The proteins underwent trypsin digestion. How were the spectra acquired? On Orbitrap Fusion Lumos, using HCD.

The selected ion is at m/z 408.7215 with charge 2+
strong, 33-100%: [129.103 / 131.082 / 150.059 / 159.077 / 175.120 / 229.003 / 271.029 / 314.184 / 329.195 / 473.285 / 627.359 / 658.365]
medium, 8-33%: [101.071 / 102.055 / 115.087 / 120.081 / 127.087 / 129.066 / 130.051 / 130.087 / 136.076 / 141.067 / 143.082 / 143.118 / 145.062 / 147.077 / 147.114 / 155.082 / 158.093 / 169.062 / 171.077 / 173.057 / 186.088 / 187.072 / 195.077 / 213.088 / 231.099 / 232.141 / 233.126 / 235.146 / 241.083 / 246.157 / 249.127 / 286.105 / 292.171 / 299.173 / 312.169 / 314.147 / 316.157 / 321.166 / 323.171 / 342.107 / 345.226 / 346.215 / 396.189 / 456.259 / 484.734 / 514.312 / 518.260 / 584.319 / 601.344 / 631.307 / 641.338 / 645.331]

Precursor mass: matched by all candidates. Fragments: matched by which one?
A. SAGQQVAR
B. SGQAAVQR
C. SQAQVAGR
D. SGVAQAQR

Which one? A, SAGQQVAR. b and y ions matched: 7 for A, 3 for B, 3 for C and 2 for D.

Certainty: 0.99
Fragment annotation: 101.07 (imm(Q)), 131.08 (a2+), 141.07 (b2-H2O+), 158.09 (y1-NH3+), 159.08 (b2+), 175.12 (y1+), 246.16 (y2+), 299.17 (internal QVA), 314.15 (internal GQQ), 345.23 (y3+), 456.26 (y4-NH3+), 473.29 (y4+), 584.32 (y5-NH3+), 601.34 (y5+), 641.34 (y6-NH3+), 658.37 (y6+)